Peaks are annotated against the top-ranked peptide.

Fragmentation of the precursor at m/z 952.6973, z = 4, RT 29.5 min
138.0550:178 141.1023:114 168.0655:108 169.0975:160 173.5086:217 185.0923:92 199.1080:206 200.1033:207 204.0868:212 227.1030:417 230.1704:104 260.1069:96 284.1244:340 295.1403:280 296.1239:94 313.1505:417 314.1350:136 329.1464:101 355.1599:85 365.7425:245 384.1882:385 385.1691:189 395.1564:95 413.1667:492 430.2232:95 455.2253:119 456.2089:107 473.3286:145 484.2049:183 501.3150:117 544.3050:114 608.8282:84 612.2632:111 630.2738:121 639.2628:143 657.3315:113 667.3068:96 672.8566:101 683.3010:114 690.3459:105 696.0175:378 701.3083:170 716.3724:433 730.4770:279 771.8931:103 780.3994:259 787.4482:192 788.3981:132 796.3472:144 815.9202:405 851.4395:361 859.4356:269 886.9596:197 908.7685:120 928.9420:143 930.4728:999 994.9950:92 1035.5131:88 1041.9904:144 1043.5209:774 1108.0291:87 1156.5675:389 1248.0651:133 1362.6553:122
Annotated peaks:
473.3286	y(2)
730.4770	y(4)
365.7425	y(4)++
544.3050	y(7)++
608.8282	y(8)++
672.8566	y(9)++
716.3724	y(10)++
780.3994	y(11)++
815.9202	y(12)++
851.4395	y(13)++
886.9596	y(14)++
930.4728	y(15)++
994.9950	y(16)++
1043.5209	y(17)++
696.0175	y(17)+++
1156.5675	y(19)++
1362.6553	y(23)++
908.7685	y(23)+++
200.1033	b(2)
329.1464	b(3)
630.2738	b(6)
701.3083	b(7)
771.8931	y(11)-NH3++
413.1667	b(4)-NH3
612.2632	b(6)-H2O
683.3010	b(7)-H2O
141.1023	internal-AP-CO
169.0975	internal-AP
185.0923	internal-PS
199.1080	internal-EP-CO
227.1030	internal-EP
284.1244	internal-PAD
295.1403	internal-PSQ-H2O
296.1239	internal-PES-H2O
313.1505	internal-PSQ
314.1350	internal-PES
355.1599	internal-APAD
384.1882	internal-APSQ
385.1691	internal-PESA
456.2089	internal-PESAA
639.2628	internal-PADEPE
230.1704	tag ion
Proposed sequence: AQETEAAPSQAPADEPEPESAAAQSQENQDTRPK[TMT6plex] (confidence 99%)
PTMs: a TMT 6/10/11-plex tag on K34
Molecular formula: C153[13C]4H248N45[15N]O64
Theoretical neutral mass: 3806.7670 Da
Mass error: -1.8 ppm
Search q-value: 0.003
Observed mass: 3806.760 Da

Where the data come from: Origin (species): Homo sapiens. Recorded for this sample: material: pituitary tumour tissue; clinical group: non-functioning pituitary tumour; extract: TiO2 phosphopeptide enrichment; tmt channels: non-invasive/non-recurrent (126), invasive (127, 129), recurrent (130); fraction: bRPLC fraction 8. enzyme=trypsin. MS/MS on LTQ Orbitrap, fragmentation by HCD.